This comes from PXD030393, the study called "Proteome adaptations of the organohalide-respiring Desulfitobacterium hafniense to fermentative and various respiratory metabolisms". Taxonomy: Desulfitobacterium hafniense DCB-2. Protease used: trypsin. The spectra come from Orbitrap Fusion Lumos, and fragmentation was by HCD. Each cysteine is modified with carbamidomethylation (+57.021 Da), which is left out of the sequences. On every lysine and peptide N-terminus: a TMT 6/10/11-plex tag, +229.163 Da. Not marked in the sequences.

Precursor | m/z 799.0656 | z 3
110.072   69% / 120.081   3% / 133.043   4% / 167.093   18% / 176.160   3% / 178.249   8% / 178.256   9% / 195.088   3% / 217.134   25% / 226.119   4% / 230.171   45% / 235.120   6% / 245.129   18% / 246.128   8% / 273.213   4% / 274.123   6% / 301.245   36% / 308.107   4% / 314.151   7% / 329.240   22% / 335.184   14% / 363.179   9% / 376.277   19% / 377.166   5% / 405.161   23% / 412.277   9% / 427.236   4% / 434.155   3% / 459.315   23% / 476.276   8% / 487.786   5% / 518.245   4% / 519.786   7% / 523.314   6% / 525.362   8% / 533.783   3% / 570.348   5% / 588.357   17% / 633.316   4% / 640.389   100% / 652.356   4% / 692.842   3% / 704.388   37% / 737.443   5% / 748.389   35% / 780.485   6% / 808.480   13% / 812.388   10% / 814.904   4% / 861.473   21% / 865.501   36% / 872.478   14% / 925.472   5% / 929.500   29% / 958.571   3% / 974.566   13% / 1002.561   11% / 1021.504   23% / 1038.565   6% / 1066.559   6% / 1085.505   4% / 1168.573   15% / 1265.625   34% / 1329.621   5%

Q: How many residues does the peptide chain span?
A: Peptide length = 16 residues.

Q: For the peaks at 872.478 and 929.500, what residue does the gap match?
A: The spacing comes out at 57.022. That corresponds to glycine (G), residue mass 57.021.

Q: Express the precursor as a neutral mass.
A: The m/z less the proton mass (1.00728), all multiplied by 3, is 2394.175 Da.

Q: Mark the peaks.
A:
y1	376.28
y2	523.31
y3	652.36
y4	812.39
y5	925.47
y6	1085.51
y8	1329.62
b1	329.24
b2	476.28
b4	704.39
b6	872.48
b7	929.50
b8	1066.56
b8++	533.78
y2-CH4SO	459.32
y3-CH4SO	588.36
y4-CH4SO	748.39
y5-CH4SO	861.47
y6-CH4SO	1021.50
y7-CH4SO	1168.57
y8-CH4SO	1265.63
b2-CH4SO	412.28
b3-CH4SO	525.36
b4-CH4SO	640.39
b5-CH4SO	737.44
b6-CH4SO	808.48
b7-CH4SO	865.50
b8-CH4SO	1002.56
a1	301.25
a8	1038.57
int(PAG)	226.12
int(PAGH)	363.18
int(PFC)	405.16
int(CLC)	434.16
int(PFCL)	518.25
imm. H	110.07
imm. F	120.08
imm. C(cam)	133.04
intact tag	230.17

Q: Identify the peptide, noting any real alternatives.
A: VM(+15.99)LDPAGHPFCLCEM(+15.99)K, probability 99%

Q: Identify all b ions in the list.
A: b1, b2, b4, b6, b7 and b8.